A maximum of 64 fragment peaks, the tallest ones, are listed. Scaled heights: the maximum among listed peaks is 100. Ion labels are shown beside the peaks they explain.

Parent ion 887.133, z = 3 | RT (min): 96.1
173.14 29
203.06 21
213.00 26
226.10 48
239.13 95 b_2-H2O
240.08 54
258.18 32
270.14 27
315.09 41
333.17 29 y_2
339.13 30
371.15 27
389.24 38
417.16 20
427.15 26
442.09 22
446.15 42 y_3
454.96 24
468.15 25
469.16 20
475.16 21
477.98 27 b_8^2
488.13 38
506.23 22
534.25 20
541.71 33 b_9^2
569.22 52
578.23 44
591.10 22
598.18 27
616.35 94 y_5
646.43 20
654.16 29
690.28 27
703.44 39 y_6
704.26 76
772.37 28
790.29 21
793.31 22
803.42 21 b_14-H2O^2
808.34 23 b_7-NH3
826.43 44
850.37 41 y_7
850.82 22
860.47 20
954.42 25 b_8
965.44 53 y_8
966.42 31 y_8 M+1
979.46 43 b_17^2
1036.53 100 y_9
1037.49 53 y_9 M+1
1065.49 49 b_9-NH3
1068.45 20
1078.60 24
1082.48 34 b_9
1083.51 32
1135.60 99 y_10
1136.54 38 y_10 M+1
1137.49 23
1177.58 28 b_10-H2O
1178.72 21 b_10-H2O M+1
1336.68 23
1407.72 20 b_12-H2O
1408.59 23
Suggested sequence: QKPQITEEQLETVVADFSGLLE[+57.0215]K
Confidence: 0.70
Alternatives: anything else (0.30)
Precursor neutral mass: 2658.377 Da

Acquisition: Digestion of the proteins employed trypsin. Fragmentation type: HCD. The fragment scans are low resolution (about ±0.5 m/z).